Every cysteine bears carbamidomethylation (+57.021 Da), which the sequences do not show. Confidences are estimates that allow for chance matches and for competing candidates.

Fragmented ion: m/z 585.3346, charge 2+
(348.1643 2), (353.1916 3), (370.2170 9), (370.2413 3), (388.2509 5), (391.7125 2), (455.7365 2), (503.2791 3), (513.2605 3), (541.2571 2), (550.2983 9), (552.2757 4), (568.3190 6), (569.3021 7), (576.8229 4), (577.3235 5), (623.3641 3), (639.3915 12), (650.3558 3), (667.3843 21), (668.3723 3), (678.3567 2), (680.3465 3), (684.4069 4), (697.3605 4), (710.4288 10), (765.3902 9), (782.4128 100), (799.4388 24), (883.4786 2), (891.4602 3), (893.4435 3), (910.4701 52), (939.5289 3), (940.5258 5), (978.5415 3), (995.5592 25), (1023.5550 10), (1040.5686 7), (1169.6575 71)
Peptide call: NVRPTVDQLK [0.99]
Formula: C50H88N16O16 | Precursor mass error: -1.5 ppm | Explained intensity: 80% | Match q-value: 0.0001 | From protein: Fibrinogen beta chain (fgb, A0A6P6JKQ8) | Position in protein: 118-127
Assigned peaks: 353.1916 = b3-NH3 | 370.2170 = b3 | 370.2413 = y3-H2O | 388.2509 = y3 | 391.7125 = b7(2+) | 455.7365 = b8(2+) | 503.2791 = y4 | 541.2571 = int PTVDQ | 550.2983 = b5-H2O | 568.3190 = b5 | 576.8229 = parent-NH3(2+) | 577.3235 = parent-NH3(2+) iso1 | 639.3915 = a6 | 650.3558 = b6-NH3 | 667.3843 = b6 | 765.3902 = b7-NH3 | 782.4128 = b7 | 893.4435 = b8-NH3 | 910.4701 = b8 | 939.5289 = y8-NH3 | 995.5592 = a9 | 1023.5550 = b9 | 1169.6575 = parent

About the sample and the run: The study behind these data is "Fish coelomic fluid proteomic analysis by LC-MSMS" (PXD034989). Proteins were proteolysed with trypsin. Measurements were performed with timsTOF Pro as the instrument.